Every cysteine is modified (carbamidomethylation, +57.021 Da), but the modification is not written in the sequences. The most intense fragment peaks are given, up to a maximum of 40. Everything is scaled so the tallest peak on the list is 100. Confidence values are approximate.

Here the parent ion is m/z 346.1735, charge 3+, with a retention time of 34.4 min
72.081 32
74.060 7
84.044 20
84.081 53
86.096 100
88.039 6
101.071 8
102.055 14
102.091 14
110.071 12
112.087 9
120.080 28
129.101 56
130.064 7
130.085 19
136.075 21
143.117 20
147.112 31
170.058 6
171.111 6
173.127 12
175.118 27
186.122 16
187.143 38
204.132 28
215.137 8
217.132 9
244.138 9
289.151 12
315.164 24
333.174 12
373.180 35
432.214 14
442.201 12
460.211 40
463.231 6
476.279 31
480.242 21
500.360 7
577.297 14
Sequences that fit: {"RSESPFEGK": "high, 99%"}
PTMs: none; Chemical formula: C44H69N13O16; Bond coverage: 7 of 8; Source protein: Microtubule-associated protein 1B (Map1b, P14873); Organism: Mus musculus; Order not shown by the fragments: R1-S2
Fragment matches:
74.06: y1++
84.04: Imm-E-H2O
84.08: Imm-K-NH3
102.06: Imm-E
112.09: Imm-R-NH3
120.08: Imm-F
129.10: y1-H2O
130.09: y1-NH3
147.11: y1
186.12: y2-H2O
204.13: y2
244.14: b2
289.15: y5++
315.16: y3-H2O
333.17: y3
373.18: b3
432.21: a4
442.20: b4-H2O
460.21: b4
480.24: y4
577.30: y5

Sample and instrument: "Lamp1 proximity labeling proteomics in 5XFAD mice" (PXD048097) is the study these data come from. The sample derives from Mus musculus. Recorded for this sample: treatment: proximity labeling with Lamp1 bait. The peptides result from digestion with trypsin. Note that the data were acquired on Q Exactive with HCD fragmentation.